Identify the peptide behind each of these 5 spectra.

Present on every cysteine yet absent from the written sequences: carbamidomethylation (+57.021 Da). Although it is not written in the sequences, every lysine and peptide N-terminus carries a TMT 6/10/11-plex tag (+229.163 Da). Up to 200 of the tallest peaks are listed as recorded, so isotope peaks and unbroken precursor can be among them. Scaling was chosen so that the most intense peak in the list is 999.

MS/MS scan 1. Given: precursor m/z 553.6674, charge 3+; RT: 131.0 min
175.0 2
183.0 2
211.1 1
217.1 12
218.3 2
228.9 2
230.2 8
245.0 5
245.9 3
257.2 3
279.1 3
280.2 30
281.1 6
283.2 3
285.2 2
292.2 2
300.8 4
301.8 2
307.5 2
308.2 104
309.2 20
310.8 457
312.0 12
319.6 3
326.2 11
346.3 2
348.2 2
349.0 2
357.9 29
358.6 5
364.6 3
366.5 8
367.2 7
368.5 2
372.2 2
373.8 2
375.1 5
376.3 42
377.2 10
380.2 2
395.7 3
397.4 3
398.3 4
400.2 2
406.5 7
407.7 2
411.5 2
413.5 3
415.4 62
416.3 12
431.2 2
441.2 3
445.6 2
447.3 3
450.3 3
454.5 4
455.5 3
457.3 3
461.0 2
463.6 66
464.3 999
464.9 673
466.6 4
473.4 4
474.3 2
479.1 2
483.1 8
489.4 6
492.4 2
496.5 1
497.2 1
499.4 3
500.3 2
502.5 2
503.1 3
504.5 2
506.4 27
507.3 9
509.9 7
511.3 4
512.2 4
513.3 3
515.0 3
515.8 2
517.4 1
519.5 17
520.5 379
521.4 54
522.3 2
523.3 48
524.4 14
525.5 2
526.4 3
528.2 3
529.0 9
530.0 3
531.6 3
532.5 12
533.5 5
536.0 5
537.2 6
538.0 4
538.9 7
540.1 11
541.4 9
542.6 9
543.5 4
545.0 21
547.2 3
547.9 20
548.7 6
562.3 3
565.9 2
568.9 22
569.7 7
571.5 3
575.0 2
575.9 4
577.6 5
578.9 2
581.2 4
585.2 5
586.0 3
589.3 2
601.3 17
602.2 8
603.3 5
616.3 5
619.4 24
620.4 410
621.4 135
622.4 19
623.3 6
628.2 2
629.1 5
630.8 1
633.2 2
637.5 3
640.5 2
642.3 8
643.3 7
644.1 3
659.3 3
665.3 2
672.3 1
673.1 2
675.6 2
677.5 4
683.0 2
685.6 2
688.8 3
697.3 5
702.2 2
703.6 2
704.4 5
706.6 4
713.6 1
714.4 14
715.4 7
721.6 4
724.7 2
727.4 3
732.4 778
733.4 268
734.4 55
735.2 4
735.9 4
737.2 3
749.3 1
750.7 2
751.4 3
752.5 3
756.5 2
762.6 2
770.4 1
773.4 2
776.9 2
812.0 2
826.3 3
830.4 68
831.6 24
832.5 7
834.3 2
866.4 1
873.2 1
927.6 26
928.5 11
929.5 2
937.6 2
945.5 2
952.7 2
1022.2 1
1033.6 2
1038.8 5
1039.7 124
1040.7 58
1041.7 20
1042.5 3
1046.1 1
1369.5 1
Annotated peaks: 376.3 [y1 +K], 523.3 [y2 +F], 620.4 [y3 +P], 310.8 [y3(2+)], 830.4 [y5 +PL], 927.6 [y6 +P], 619.4 [b4], 732.4 [b5 +L], 415.4 [b6(2+) +P], 463.6 [b7(2+) +P], 1039.7 [b8 +L], 520.5 [b8(2+)], 568.9 [b9(2+) +P], 506.4 [y2-NH3], 357.9 [b5-H2O(2+)], 547.9 [precursor-H2O(3+)], 377.2 [y1 M+1], 507.3 [y2-NH3 M+1], 524.4 [y2 M+1], 621.4 [y3 M+1], 831.6 [y5 M+1], 928.5 [y6 M+1]
Best candidate: SNTSLPPLPFK
Match confidence: 0.99
Theoretical neutral mass: 1657.9809 Da

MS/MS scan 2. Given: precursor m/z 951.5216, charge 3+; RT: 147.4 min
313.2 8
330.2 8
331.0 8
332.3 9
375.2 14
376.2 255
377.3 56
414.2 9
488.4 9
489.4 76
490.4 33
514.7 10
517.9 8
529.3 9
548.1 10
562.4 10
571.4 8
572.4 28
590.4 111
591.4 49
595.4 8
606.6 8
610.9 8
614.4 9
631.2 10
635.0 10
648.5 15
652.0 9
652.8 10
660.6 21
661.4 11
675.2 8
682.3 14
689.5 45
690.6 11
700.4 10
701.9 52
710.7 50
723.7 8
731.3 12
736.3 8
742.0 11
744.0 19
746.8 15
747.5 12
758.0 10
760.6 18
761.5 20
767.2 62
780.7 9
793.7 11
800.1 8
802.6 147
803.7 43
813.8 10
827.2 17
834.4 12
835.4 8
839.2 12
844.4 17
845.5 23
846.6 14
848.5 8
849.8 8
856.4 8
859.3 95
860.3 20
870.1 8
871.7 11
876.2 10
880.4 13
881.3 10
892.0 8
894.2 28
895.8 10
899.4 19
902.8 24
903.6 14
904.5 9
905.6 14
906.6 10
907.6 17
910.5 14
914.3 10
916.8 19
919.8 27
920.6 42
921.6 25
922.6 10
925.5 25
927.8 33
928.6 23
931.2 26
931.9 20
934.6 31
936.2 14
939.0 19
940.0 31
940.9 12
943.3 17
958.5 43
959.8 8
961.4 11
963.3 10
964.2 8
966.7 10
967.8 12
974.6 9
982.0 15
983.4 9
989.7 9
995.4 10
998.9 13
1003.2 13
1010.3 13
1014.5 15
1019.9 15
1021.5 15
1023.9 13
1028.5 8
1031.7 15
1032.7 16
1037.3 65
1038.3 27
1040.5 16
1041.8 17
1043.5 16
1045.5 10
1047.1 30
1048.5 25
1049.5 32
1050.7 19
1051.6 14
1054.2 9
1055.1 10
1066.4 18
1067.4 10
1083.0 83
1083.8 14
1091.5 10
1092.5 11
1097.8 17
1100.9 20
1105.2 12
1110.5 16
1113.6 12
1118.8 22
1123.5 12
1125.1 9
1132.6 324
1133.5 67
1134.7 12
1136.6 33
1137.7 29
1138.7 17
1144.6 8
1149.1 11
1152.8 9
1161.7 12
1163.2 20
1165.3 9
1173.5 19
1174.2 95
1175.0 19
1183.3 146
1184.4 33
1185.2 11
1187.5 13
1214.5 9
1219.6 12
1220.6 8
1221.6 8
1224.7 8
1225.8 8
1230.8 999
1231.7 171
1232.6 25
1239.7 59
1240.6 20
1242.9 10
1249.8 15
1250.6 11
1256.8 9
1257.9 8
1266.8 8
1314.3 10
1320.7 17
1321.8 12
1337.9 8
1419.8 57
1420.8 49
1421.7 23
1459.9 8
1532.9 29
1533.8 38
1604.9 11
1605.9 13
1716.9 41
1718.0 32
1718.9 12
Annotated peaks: 376.2 [y1 +K], 489.4 [y2 +L], 590.4 [y3 +T], 689.5 [y4 +V], 920.6 [y6 +CA], 1049.5 [y7 +E], 1136.6 [y8 +S], 1419.8 [b11], 802.6 [b13(2+) +LA], 1716.9 [b14 +L], 859.3 [b14(2+)], 1047.1 [b17(2+) +SEC], 1083.0 [b18(2+) +A], 572.4 [y3-H2O], 377.3 [y1 M+1], 490.4 [y2 M+1], 591.4 [y3 M+1], 690.6 [y4 M+1], 921.6 [y6 M+1], 1137.7 [y8 M+1], 1420.8 [b11 M+1], 1718.0 [b14 M+1]
Best candidate: QTFDLADAQTVLALSECAVTLK
Match confidence: 0.99
Theoretical neutral mass: 2851.5407 Da

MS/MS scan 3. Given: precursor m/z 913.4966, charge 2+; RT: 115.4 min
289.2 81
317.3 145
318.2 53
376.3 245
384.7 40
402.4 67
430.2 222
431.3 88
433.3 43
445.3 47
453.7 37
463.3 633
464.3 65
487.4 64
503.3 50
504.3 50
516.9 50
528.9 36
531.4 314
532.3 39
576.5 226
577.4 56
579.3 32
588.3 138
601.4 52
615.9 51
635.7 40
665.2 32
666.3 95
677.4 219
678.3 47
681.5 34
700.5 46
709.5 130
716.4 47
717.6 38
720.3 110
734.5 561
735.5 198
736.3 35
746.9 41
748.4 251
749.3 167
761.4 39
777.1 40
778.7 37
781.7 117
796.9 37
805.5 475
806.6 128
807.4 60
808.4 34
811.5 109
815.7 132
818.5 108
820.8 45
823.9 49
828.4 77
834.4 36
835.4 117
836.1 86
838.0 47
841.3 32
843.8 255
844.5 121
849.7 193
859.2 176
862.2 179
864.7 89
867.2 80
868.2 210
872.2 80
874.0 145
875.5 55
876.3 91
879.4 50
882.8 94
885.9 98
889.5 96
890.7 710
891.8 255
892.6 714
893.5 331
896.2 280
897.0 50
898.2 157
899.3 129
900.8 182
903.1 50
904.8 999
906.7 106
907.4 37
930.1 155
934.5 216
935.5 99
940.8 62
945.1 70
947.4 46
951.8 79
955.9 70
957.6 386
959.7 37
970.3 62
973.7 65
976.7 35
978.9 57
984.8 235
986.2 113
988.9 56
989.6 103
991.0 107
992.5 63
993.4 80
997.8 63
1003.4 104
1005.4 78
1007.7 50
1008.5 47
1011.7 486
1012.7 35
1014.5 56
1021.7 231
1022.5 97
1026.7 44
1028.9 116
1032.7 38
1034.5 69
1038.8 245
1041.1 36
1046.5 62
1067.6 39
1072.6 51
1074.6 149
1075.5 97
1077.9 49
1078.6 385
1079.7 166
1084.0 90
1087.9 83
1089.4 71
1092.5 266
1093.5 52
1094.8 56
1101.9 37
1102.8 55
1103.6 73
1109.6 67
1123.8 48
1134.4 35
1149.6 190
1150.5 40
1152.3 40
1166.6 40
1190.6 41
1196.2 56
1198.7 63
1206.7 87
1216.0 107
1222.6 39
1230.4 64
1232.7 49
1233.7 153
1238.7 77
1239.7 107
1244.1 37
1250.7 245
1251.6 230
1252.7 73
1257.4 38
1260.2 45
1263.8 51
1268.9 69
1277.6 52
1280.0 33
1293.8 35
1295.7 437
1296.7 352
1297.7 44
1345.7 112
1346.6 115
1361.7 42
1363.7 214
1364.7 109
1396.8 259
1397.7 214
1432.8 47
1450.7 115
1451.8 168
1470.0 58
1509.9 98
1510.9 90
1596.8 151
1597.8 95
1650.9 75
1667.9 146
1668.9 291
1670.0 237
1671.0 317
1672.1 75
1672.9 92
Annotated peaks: 376.3 [y1 +K], 463.3 [y2 +S], 576.5 [y3 +I], 677.4 [y4 +T], 734.5 [y5 +G], 805.5 [y6 +A], 892.6 [y7 +S], 1078.6 [y8 +W], 1238.7 [y9 +C], 1295.7 [y10 +G], 1396.8 [y11 +T], 1509.9 [y12 +L], 317.3 [b1 +S], 430.2 [b2 +L], 531.4 [b3 +T], 588.3 [b4 +G], 748.4 [b5 +C], 934.5 [b6 +W], 1021.7 [b7 +S], 1092.5 [b8 +A], 1149.6 [b9 +G], 1250.7 [b10 +T], 1363.7 [b11 +I], 1450.7 [b12 +S], 445.3 [y2-H2O], 1277.6 [y10-H2O], 1003.4 [b7-H2O], 1074.6 [b8-H2O], 1232.7 [b10-H2O], 1345.7 [b11-H2O], 1432.8 [b12-H2O], 289.2 [a1], 402.4 [a2], 503.3 [a3], 720.3 [a5], 904.8 [precursor-H2O(2+)], 431.3 [b2 M+1], 464.3 [y2 M+1], 532.3 [b3 M+1], 577.4 [y3 M+1], 678.3 [y4 M+1], 735.5 [y5 M+1], 806.6 [y6 M+1], 893.5 [y7 M+1], 935.5 [b6 M+1], 1022.5 [b7 M+1], 1075.5 [b8-H2O M+1], 1079.7 [y8 M+1], 1093.5 [b8 M+1], 1150.5 [b9 M+1], 1251.6 [b10 M+1], 1296.7 [y10 M+1], 1346.6 [b11-H2O M+1], 1364.7 [b11 M+1], 1397.7 [y11 M+1], 1510.9 [y12 M+1]
Best candidate: SLTGCWSAGTISK
Match confidence: 0.99
Theoretical neutral mass: 1824.9810 Da

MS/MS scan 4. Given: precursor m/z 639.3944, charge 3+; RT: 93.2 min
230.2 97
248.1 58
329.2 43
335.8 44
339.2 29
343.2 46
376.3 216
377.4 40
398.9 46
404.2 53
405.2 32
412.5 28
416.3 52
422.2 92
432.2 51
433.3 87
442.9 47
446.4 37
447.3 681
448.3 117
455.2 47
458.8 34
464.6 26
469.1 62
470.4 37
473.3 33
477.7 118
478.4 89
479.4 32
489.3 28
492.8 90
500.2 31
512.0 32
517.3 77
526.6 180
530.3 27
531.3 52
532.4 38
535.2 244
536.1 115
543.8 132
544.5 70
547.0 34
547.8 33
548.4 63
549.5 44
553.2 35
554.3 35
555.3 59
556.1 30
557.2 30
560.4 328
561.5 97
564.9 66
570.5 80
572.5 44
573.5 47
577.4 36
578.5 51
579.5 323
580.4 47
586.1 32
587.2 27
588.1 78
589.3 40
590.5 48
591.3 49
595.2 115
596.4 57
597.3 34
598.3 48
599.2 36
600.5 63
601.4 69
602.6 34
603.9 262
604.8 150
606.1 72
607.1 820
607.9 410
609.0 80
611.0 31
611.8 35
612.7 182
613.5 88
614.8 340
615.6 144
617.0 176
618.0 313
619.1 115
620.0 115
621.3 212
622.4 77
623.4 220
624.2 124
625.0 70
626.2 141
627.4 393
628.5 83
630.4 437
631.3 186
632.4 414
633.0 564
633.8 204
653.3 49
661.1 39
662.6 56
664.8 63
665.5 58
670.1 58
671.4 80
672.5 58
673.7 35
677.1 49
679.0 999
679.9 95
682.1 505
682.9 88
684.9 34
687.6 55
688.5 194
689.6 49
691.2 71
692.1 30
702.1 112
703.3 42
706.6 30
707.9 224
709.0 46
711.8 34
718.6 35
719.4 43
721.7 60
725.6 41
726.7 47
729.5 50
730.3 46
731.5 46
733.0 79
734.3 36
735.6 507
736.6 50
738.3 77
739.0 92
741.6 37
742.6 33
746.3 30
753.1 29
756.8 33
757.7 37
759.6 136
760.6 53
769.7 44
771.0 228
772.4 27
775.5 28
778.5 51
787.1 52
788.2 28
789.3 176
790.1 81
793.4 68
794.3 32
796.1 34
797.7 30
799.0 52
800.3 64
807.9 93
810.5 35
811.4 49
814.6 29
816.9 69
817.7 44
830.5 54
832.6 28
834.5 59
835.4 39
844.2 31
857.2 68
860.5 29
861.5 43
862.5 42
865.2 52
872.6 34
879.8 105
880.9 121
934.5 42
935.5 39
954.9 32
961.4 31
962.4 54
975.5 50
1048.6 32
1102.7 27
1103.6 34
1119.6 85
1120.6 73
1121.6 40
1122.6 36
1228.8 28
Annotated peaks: 376.3 [y1 +K], 447.3 [y2 +A], 560.4 [y3 +I], 688.5 [y4 +Q], 759.6 [y5 +A], 1119.6 [y9], 617.0 [y10(2+) +I], 543.8 [b8(2+)], 579.5 [b9(2+) +A], 1228.8 [b10 +A], 614.8 [b10(2+)], 679.0 [b11(2+) +Q], 735.6 [b12(2+) +I], 771.0 [b13(2+) +A], 570.5 [b9-H2O(2+)], 377.4 [y1 M+1], 448.3 [y2 M+1], 561.5 [y3 M+1], 689.6 [y4 M+1], 760.6 [y5 M+1], 1120.6 [y9 M+1]
Best candidate: RGLQISTTAAQIAK
Match confidence: 0.99
Theoretical neutral mass: 1915.1620 Da

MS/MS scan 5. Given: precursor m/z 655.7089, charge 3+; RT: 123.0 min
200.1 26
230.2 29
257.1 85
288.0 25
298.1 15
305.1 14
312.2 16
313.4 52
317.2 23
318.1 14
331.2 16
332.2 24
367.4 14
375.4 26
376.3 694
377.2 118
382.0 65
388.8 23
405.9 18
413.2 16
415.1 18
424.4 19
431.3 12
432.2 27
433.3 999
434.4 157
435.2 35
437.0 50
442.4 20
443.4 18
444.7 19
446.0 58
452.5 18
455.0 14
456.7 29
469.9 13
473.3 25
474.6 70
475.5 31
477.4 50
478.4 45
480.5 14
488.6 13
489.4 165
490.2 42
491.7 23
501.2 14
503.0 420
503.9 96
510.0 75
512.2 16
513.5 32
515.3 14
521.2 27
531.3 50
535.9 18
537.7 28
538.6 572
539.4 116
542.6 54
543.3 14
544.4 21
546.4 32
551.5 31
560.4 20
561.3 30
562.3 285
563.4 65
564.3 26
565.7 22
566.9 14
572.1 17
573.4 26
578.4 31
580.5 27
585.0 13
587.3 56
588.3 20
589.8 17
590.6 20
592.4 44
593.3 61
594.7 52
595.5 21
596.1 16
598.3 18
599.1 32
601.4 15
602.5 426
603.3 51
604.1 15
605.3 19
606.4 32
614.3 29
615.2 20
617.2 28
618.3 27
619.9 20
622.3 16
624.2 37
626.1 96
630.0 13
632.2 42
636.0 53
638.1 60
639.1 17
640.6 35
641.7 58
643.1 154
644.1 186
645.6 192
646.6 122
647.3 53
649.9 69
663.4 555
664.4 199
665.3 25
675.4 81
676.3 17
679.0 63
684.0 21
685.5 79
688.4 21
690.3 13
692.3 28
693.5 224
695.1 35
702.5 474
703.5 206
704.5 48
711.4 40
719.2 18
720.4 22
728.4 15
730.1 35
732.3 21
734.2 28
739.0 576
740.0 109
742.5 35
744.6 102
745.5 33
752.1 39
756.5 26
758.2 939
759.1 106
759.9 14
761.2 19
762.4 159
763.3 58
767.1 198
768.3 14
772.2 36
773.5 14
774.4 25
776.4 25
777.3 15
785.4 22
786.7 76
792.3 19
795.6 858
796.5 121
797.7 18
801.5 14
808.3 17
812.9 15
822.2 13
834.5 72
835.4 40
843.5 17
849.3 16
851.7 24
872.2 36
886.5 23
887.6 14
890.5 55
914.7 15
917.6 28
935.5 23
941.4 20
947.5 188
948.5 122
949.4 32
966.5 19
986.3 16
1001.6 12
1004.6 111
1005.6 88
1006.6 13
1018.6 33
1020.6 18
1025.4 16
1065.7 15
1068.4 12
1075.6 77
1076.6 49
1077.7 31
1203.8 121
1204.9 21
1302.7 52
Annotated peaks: 376.3 [y1 +K], 433.3 [y2 +G], 562.3 [y3 +E], 663.4 [y4 +T], 762.4 [y5 +V], 890.5 [y6 +Q], 1018.6 [y8 +GA], 834.5 [b5], 947.5 [b6 +L], 1004.6 [b7 +G], 503.0 [b7(2+)], 1075.6 [b8 +A], 538.6 [b8(2+)], 1203.8 [b9 +Q], 602.5 [b9(2+)], 1302.7 [b10 +V], 702.5 [b11(2+) +T], 767.1 [b12(2+) +E], 795.6 [b13(2+) +G], 544.4 [y3-H2O], 643.1 [b10-H2O(2+)], 693.5 [b11-H2O(2+)], 758.2 [b12-H2O(2+)], 377.2 [y1 M+1], 434.4 [y2 M+1], 563.4 [y3 M+1], 664.4 [y4 M+1], 763.3 [y5 M+1], 835.4 [b5 M+1], 948.5 [b6 M+1], 1005.6 [b7 M+1], 1076.6 [b8 M+1], 1204.9 [b9 M+1]
Best candidate: VLYNDLGAQVTEGK
Match confidence: 0.99
Theoretical neutral mass: 1964.0984 Da

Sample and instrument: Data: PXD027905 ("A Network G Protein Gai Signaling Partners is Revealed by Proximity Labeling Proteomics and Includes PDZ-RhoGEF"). Sample species: Homo sapiens. The protein sample was treated with trypsin for digestion. The fragmentation method was CID, and the measurements were made on Orbitrap Fusion. Fragment m/z values are accurate only to about 0.5.